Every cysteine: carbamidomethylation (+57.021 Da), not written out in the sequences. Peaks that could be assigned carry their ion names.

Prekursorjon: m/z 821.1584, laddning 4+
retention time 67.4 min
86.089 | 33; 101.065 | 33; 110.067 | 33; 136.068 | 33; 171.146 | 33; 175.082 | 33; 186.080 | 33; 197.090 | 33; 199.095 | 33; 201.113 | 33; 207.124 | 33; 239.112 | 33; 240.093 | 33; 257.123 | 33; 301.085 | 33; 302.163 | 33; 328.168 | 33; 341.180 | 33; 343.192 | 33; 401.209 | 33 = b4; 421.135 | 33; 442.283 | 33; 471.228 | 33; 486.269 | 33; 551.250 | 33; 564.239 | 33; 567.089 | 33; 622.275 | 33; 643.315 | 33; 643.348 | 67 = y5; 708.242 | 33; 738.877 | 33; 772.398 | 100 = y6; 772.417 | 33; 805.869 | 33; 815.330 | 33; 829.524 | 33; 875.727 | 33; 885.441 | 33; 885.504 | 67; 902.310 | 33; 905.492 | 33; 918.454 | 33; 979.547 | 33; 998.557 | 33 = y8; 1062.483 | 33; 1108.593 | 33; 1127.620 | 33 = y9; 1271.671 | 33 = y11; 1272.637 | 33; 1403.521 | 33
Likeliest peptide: VVSDDCGTHKGIEITDIAVGSELIEPLEER (uncertain)
Neutral mass: 3280.604 Da

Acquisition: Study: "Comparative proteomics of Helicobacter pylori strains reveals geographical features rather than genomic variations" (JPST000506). Experimental condition: organism: Helicobacter pylori. Digestion of the proteins employed trypsin.